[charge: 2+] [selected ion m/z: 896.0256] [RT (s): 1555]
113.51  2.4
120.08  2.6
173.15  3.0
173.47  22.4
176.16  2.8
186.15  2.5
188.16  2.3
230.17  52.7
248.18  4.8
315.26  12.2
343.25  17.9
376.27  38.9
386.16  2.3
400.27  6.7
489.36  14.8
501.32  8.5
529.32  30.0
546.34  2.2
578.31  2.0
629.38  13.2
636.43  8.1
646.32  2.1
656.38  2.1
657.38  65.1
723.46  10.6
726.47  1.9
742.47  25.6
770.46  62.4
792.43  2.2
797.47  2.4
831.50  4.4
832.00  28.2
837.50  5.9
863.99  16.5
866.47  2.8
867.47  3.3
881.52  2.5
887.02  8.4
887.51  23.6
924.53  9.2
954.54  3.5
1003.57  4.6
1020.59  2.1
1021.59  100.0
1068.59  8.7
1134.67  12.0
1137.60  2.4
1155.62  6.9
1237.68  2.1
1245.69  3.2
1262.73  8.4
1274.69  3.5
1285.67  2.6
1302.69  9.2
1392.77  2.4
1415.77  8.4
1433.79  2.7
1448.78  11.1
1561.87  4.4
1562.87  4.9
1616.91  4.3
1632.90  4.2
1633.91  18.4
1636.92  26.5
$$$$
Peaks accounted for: 376.27 y1+ +K[+229.1629]; 489.36 y2+ +I; 636.43 y3+ +F; 723.46 y4+ +S; 837.50 y5+ +N; 924.53 y6+ +S; 1021.59 y7+ +P; 1134.67 y8+ +L; 1262.73 y9+ +Q; 1448.78 y11+ +GE; 343.25 b1+ +[+229.1629]-L; 400.27 b2+ +G; 529.32 b3+ +E; 657.38 b4+ +Q; 770.46 b5+ +L; 954.54 b7+ +PS; 1068.59 b8+ +N; 1155.62 b9+ +S; 1302.69 b10+ +F; 1415.77 b11+ +I; 1003.57 y7-H2O+; 1245.69 y9-NH3+; 1137.60 b9-H2O+; 1285.67 b10-NH3+; 315.26 a1+; 501.32 a3+; 629.38 a4+; 742.47 a5+; 1274.69 a10+; 887.02 precursor-H2O++; 887.51 precursor-NH3++; 386.16 int(PSNS); 646.32 int(PSNSFI); 120.08 F immonium; 230.17 intact tag
Candidate peptides: {"[+229.1629]-LGEQLPSNSFIK[+229.1629]": 0.99}
PTMs: a TMT 6/10/11-plex tag on the N-terminus and a TMT 6/10/11-plex tag on K12 | Error: +1.3 ppm | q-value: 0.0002 | Source protein: Phosphomannomutase (CTHT_0053830, G0SBJ8) | Protein positions: 90-101 | Organism: Chaetomium thermophilum | Residues the ladder does not order: none

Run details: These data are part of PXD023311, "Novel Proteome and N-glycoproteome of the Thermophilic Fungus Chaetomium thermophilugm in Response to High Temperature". This one is from Thermochaetoides thermophila. The study asks how the thermophilic fungus Chaetomium thermophilum adapts to high temperature. Mycelia grown for 3 days at the minimum, optimum and maximum growth temperatures (30, 50 and 55 °C) were compared by TMT-labelled quantitative proteomics and HILIC-enriched N-glycoproteomics. Recorded for this sample: strain: CGMCC 3.17990; material: mycelium; medium: CCM medium; time: 3 days growth; temperature: 30, 50 and 55 °C mixed in one TMT set; fraction: 14. For digestion, trypsin was used. Data were collected with HCD fragmentation on Q Exactive Plus.